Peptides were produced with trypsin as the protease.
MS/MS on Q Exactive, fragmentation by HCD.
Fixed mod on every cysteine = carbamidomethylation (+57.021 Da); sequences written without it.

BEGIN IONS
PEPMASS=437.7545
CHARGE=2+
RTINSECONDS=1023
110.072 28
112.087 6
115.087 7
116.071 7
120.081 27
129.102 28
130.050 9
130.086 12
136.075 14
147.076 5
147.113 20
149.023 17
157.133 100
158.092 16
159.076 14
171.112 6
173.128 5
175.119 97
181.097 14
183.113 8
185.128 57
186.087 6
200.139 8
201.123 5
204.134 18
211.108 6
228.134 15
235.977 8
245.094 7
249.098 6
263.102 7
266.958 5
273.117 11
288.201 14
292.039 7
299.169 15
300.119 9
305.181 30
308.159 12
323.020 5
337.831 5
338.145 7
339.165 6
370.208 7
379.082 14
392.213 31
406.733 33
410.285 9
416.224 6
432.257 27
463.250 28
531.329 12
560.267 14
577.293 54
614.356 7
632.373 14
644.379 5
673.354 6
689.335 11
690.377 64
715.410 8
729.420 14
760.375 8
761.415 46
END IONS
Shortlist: {"LALNASTGK": 0.99}
Mods: none
Monoisotopic mass: 873.4920 Da
Error: +2.8 ppm
Observed mass: 873.494 Da
Peptide ends: one end was not made by the enzyme
Fragment matches: y1-H2O+ = 129.10 | y1-NH3+ = 130.09 | y1+ = 147.11 | a2+ = 157.13 | int NA-CO = 158.09 | int AS = 159.08 | b2+ = 185.13 | int NA = 186.09 | int LN-CO = 200.14 | y2+ = 204.13 | int LN = 228.13 | int NAS = 273.12 | int ALN = 299.17 | y3+ = 305.18 | int ALNA = 370.21 | y4+ = 392.21 | y5+ = 463.25 | y6-NH3+ = 560.27 | y6+ = 577.29 | y7-NH3+ = 673.35 | y7+ = 690.38 | y8+ = 761.42